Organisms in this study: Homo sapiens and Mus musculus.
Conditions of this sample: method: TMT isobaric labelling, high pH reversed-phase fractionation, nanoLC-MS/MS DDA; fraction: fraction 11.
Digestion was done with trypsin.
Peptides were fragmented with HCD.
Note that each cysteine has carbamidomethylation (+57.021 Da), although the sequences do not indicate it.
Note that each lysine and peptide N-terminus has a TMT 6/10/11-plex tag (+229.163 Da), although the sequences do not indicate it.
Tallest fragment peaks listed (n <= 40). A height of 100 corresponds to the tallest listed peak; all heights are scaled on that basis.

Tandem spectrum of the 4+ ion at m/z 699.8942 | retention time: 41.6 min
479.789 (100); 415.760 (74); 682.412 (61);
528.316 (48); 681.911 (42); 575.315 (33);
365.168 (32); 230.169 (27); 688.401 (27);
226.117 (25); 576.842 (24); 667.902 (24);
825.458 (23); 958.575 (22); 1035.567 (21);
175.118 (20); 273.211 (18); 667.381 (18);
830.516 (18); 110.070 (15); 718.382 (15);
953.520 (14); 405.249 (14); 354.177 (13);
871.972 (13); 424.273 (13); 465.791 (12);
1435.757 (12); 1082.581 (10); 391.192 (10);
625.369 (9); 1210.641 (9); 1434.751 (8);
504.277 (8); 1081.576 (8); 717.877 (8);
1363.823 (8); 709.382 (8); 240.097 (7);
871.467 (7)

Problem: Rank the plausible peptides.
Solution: KQDQPPPLPQQQQHLALSER 99%

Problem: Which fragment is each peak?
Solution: 479.789 b4^2, 415.760 b3^2, 682.412 b8^2 iso1, 528.316 b5^2, 681.911 b8^2, 575.315 y5, 230.169 tag ion, 688.401 y6, 226.117 int QP, 576.842 b6^2, 825.458 y7, 958.575 b4, 175.118 y1, 830.516 b3, 110.070 immonium H, 953.520 y8, 405.249 int PPPL, 354.177 int PQQ, 871.972 y15^2 iso1, 1435.757 y12 iso1, 1082.581 y9 iso1, 391.192 y3, 625.369 b7^2, 1434.751 y12, 504.277 y4, 1081.576 y9, 717.877 y12^2, 871.467 y15^2

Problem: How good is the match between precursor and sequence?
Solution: A theoretical m/z of 699.8935 puts the error at +1.0 ppm.